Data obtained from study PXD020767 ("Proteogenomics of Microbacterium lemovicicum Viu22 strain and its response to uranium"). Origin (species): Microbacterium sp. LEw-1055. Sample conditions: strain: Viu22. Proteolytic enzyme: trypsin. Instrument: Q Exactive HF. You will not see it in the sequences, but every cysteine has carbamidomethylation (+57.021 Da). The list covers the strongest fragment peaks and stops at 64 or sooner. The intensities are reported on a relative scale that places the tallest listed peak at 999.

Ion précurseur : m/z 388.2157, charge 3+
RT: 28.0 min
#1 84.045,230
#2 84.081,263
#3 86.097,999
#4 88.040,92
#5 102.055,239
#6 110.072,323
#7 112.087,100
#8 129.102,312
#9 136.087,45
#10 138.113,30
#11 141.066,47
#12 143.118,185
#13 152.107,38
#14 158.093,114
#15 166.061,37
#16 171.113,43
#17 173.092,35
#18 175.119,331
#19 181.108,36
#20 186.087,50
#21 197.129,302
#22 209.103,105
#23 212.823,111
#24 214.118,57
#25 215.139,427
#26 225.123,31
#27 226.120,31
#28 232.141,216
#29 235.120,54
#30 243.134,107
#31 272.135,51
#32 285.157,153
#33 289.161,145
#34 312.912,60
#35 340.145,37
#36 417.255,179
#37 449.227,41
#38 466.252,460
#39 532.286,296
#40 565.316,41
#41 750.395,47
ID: LEAVNAVPHGR - 0.99
Modifications: none
Elemental formula: C50H83N17O15
Monoisotopic mass: 1161.6255 Da
Explained intensity: 70%
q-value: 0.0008
Precursor neutral mass: 1161.625 Da
Residues whose order the peaks leave open: L1-E2, A3-V4, N5-A6, P8-H9
Peak labels:
84.045: Imm-E-H2O
86.097: Imm-L/I
102.055: Imm-E
110.072: Imm-H
112.087: Imm-R-NH3
143.118: int. AV-CO
158.093: y1-NH3
171.113: int. AV
175.119: y1
186.087: int. NA
197.129: int. VP
214.118: int. VN
215.139: a2
225.123: b2-H2O
232.141: y2
235.120: int. PH
243.134: b2
285.157: int. AVN
449.227: y4-NH3
466.252: y4
565.316: y5
750.395: y7